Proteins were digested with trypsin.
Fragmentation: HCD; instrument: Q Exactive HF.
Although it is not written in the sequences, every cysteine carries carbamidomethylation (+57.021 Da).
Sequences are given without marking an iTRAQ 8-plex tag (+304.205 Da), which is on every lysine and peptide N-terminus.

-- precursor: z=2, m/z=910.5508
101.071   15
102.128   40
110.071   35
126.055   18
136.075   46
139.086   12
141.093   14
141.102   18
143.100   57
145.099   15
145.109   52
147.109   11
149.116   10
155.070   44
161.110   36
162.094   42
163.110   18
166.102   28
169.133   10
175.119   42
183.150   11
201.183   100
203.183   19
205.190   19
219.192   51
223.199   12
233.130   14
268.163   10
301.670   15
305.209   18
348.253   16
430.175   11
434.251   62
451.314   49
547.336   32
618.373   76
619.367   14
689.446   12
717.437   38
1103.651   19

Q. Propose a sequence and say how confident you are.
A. ELAVPVDLVEK
ID confidence: 99%

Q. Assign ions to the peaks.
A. AVP internal (268.163); intact tag (305.209); b1 (434.251); y1 (451.314); b2 (547.336); b3 (618.373); a4 (689.446); b4 (717.437); y7 (1103.651)

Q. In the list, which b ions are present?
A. b1, b2, b3 and b4.